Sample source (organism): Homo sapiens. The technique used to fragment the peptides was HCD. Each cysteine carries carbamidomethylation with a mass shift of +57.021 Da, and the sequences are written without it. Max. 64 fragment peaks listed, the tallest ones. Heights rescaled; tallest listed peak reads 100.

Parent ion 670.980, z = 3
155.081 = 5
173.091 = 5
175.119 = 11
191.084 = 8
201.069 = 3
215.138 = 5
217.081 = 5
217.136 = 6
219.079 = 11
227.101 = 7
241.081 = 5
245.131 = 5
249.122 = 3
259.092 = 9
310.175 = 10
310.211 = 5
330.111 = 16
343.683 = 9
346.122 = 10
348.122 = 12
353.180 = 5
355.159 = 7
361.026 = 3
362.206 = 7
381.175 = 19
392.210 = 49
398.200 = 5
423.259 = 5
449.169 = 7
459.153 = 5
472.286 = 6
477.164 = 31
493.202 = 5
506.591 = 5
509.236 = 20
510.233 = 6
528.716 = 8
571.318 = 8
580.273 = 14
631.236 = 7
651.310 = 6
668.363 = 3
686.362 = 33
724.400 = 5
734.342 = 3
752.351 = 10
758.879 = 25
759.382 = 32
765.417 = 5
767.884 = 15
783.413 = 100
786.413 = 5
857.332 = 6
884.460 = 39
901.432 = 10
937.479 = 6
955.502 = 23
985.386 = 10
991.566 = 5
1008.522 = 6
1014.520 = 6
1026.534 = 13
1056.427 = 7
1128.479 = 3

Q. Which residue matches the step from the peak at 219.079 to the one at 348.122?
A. Taking the difference yields 129.043, in agreement with glutamate (E), residue mass 129.043.

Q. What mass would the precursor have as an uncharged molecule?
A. 2009.918 Da, the result of (m/z minus 1.00728) times 3.

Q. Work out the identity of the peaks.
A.
175.119  y1 +R
686.362  y5
343.683  y5++
783.413  y6 +P
392.210  y6++
884.460  y7 +T
955.502  y8 +A
1026.534  y9 +A
767.884  y14++
219.079  b2 +MS
348.122  b3 +E
477.164  b4 +E
631.236  b6 +PG
857.332  b8 +PE
985.386  b9 +Q
1056.427  b10 +A
937.479  y8-H2O
1008.522  y9-H2O
758.879  y14-H2O++
201.069  b2-H2O
330.111  b3-H2O
459.153  b4-H2O
191.084  a2
449.169  a4
155.081  internal-PG
173.091  internal-AT
217.081  internal-SE
227.101  internal-EP
241.081  internal-EE-H2O
259.092  internal-EE
346.122  internal-SEE
355.159  internal-PEQ
381.175  internal-EPGP
509.236  internal-PGPEQ
580.273  internal-PGPEQA
759.382  y14-H2O++ M+1

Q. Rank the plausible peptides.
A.
1) MSEEPGPEQAATPPVWER | secure

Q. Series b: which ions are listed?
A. b2, b3, b4, b6, b8, b9 and b10.